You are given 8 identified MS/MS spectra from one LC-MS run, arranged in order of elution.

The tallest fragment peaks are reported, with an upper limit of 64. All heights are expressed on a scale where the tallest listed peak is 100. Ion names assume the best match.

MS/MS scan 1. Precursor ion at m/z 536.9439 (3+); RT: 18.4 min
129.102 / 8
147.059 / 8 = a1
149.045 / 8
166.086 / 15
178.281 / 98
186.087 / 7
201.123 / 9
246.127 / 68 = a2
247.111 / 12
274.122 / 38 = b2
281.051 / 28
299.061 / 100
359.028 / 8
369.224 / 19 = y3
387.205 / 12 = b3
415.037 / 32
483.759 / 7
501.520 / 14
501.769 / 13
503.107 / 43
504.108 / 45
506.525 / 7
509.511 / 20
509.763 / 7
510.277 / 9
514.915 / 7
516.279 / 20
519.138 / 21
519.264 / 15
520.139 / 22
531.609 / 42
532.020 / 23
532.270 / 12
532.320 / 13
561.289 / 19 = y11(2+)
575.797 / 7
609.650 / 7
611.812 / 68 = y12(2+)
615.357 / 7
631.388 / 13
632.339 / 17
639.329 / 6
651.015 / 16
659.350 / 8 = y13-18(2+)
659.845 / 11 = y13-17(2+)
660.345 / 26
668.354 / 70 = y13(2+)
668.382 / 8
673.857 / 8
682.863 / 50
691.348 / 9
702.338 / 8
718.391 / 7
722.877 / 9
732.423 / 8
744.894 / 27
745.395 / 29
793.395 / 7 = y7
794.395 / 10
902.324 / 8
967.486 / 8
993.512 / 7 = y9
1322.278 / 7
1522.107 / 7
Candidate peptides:
- C[+71.0371]VITGATVTHGEPPR (prob. 90%)

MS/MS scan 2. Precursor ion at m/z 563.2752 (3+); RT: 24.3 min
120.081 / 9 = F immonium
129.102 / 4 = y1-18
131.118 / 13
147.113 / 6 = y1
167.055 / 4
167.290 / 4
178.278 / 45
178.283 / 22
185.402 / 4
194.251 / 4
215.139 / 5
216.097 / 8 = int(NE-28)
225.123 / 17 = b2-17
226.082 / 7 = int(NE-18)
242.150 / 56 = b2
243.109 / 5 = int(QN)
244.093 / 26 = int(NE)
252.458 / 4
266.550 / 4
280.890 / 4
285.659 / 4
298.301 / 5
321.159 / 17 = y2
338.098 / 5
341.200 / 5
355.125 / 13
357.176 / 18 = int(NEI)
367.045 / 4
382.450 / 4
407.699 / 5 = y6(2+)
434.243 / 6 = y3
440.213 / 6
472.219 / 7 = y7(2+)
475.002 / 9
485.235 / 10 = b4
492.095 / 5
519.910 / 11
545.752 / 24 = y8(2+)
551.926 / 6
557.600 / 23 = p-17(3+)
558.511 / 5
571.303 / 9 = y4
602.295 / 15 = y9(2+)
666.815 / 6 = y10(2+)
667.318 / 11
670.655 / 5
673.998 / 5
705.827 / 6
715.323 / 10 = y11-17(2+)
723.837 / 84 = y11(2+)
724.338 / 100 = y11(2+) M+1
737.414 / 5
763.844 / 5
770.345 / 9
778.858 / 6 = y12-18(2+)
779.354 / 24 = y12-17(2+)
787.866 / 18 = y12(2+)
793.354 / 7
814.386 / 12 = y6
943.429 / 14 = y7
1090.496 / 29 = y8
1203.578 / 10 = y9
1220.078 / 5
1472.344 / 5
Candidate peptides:
- IQNEIFENEHIC[+71.0371]K (prob. 90%)

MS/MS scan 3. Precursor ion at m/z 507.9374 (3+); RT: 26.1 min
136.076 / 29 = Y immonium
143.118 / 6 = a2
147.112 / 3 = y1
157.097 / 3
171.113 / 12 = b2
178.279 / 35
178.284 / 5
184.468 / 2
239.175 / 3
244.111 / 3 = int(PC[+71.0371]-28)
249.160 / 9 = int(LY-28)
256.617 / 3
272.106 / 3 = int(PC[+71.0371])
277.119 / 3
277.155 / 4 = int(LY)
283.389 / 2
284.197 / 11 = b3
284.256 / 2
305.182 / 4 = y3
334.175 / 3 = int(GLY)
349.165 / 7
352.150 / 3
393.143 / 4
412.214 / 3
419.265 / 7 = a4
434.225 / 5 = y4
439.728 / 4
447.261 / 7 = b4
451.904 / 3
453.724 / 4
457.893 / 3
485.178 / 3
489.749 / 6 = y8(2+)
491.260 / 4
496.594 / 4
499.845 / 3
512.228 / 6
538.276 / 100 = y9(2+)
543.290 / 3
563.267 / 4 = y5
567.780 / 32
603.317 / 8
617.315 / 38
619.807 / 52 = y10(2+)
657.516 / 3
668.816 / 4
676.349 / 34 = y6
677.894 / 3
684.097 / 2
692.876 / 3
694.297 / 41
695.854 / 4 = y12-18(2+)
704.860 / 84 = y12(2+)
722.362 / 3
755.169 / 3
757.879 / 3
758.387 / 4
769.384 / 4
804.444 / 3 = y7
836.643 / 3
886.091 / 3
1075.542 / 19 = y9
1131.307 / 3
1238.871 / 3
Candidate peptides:
- LGLYPC[+71.0371]KLEEGTK (prob. 90%)

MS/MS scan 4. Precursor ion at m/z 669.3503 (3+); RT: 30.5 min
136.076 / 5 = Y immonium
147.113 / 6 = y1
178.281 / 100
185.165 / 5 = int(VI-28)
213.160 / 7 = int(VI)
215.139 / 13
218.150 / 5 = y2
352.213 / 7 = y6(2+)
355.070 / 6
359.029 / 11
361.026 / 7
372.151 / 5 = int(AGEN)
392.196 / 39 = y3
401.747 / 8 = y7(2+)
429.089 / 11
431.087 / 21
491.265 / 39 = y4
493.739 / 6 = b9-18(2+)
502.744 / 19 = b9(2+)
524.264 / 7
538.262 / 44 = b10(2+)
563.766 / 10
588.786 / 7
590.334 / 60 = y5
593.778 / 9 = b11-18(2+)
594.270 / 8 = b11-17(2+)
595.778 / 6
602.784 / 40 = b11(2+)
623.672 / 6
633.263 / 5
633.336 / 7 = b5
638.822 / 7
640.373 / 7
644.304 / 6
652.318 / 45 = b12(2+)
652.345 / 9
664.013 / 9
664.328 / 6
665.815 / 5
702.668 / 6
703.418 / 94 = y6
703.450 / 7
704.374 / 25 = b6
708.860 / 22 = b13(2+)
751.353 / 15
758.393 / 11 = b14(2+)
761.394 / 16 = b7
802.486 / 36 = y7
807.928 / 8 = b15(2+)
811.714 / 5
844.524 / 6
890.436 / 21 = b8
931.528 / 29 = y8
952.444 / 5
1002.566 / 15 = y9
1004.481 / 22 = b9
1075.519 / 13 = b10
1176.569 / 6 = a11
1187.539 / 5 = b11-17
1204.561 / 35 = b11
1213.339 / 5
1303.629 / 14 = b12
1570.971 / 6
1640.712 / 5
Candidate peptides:
- IREYAAGENAEVIVVC[+71.0371]AK (prob. 90%)

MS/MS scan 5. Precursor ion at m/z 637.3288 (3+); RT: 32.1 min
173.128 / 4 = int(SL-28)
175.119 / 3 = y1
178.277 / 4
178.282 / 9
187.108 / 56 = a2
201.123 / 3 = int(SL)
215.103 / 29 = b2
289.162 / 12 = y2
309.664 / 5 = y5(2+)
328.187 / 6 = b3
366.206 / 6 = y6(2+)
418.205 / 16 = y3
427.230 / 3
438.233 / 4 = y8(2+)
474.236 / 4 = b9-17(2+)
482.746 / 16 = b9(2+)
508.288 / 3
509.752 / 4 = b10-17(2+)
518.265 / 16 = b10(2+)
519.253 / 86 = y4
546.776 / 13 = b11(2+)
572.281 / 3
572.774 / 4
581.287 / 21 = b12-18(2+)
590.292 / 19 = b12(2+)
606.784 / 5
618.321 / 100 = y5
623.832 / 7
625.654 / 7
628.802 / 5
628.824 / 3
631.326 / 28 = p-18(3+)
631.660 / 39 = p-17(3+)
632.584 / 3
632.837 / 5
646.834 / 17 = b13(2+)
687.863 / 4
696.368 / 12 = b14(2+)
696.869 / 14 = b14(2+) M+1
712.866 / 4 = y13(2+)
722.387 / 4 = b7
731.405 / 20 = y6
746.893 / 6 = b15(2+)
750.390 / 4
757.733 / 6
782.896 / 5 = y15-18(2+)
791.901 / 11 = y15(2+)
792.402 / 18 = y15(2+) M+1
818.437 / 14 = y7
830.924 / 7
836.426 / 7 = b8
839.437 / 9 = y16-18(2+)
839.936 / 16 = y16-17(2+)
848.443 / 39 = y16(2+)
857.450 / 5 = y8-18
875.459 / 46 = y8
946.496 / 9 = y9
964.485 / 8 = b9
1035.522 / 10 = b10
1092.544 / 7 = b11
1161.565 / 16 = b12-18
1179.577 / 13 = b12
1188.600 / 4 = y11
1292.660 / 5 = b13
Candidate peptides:
- DVLGTHVNQAGSLVTENR (prob. 99%)
Mods: none; Chemical formula: C79H132N26O29

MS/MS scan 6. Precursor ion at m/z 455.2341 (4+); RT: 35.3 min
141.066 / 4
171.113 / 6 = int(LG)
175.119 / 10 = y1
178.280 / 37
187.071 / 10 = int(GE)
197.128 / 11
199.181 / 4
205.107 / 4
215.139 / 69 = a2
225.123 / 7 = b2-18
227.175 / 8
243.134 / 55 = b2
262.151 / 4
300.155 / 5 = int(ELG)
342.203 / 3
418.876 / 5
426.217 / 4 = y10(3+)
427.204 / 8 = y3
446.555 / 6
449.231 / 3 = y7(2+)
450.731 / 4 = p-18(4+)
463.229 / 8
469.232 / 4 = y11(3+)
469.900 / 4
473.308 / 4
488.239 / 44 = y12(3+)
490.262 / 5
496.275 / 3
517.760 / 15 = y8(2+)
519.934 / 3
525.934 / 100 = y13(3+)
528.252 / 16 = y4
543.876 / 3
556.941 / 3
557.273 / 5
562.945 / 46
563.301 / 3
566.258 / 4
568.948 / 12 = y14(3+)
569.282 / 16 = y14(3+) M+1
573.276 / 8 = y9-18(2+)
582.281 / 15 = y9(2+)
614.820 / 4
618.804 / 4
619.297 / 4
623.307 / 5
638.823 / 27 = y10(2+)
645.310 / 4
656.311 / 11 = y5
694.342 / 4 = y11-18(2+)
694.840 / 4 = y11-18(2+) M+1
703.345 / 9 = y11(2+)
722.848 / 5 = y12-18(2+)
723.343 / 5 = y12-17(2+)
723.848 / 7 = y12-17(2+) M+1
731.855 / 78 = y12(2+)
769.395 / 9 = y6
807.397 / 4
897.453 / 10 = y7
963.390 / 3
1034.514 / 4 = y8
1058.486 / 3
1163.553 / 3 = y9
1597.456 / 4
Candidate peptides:
- IELGEIEHQLQTHDR (prob. 99%)
Mods: none; Chemical formula: C77H124N24O27

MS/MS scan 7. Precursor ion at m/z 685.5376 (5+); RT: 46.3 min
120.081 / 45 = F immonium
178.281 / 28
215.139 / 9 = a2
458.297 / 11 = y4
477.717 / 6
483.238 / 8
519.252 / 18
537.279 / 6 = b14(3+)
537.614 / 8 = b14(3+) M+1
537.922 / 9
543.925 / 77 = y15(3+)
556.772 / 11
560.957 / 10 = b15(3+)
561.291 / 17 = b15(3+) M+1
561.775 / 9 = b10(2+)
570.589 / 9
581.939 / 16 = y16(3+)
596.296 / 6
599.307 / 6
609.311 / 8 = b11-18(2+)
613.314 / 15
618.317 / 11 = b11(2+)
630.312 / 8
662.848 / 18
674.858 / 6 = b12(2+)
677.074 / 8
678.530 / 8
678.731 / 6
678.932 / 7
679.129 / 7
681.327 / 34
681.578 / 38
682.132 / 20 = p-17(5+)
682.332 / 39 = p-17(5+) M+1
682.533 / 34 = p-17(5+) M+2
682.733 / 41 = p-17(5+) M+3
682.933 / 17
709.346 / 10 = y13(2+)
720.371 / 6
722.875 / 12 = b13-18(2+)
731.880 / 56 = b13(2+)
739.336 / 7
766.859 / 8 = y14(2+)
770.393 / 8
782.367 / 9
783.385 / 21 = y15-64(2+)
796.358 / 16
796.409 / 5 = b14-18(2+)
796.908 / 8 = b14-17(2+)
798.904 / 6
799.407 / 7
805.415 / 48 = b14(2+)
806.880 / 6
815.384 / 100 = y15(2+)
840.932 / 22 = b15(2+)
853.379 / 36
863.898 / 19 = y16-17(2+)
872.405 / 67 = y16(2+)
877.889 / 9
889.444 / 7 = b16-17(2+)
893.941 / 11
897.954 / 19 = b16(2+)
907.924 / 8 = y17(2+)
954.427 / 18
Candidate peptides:
- EIEADKHDAIILNFANPDM[Oxidation]VGHSGM[Oxidation]VEPTIK (prob. 90%)
Mods: oxidation on M19 and oxidation on M25; Chemical formula: C148H235N39O50S2

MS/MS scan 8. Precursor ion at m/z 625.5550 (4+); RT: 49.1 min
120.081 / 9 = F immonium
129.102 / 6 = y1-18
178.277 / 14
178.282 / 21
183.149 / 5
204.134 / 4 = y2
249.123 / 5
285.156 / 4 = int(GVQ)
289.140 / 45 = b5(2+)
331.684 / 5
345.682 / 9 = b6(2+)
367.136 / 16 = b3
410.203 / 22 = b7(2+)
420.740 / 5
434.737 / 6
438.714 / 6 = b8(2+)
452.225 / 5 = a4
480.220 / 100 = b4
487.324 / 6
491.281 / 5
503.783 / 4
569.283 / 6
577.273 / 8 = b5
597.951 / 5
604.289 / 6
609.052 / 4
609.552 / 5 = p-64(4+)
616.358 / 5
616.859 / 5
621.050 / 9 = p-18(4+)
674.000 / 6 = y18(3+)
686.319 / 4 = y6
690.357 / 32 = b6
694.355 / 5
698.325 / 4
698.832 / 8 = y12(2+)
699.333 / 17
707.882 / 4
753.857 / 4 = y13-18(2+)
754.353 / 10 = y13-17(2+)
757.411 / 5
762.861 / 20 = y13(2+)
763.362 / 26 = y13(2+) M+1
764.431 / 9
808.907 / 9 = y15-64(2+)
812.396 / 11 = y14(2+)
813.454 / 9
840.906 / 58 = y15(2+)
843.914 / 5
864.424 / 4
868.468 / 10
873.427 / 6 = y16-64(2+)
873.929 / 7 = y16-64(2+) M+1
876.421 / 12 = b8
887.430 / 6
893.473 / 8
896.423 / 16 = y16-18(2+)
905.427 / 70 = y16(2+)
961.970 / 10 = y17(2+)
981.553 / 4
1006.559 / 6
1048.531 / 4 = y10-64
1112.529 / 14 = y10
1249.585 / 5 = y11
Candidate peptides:
- HNDLPIEGVQFHPESIM[Oxidation]TSFGK (prob. 99%)
Mods: oxidation on M17; Chemical formula: C111H167N29O35S

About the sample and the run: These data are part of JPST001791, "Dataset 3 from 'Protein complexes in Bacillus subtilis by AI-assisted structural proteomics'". Taxon: Bacillus subtilis subsp. subtilis str. 168. Cells crosslinked in suspension with DSSO, lysed; soluble proteome fractionated by protein SEC into pools; tryptic digestion; crosslinked peptides enriched by SCX and separated by peptide SEC; Orbitrap Fusion Lumos or Q Exactive HF LC-MS/MS. The sample: strain: 168; material: cells, soluble proteome; treatment: in-cell crosslinking with DSSO; extract: crosslinked peptides enriched by cation exchange and size exclusion chromatography. Enzymatic digestion was performed using trypsin. Instrument: Orbitrap Fusion Lumos.